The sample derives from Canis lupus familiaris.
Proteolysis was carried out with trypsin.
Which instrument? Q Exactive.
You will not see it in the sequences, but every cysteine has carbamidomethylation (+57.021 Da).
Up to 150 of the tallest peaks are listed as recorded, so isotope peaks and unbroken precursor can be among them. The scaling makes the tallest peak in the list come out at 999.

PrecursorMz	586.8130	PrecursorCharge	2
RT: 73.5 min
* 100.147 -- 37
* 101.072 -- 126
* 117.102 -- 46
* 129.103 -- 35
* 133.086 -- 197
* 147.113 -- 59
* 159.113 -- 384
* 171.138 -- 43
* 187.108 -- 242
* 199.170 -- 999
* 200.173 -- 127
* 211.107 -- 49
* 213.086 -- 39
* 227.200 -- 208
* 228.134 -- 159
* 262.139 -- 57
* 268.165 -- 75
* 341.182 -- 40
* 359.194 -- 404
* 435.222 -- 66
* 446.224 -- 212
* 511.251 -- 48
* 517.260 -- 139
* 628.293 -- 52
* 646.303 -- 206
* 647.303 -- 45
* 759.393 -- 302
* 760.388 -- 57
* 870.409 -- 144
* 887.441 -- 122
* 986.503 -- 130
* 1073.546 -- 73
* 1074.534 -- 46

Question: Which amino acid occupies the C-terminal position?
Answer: Lysine, symbol K.

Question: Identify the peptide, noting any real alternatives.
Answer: VSVQLEASPDK
Conf.: 0.99

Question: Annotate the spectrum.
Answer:
147.113,y1
262.139,y2
359.194,y3
446.224,y4
517.260,y5
646.303,y6
759.393,y7
887.441,y8
986.503,y9
1073.546,y10
187.108,b2
129.103,y1-H2O
341.182,y3-H2O
628.293,y6-H2O
870.409,y8-NH3
435.222,y8-H2O++
268.165,b3-H2O
159.113,a2
213.086,int. PD
228.134,int. VQ
101.072,immonium Q
647.303,y6 M+1

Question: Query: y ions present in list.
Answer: y1, y2, y3, y4, y5, y6, y7, y8, y9 and y10.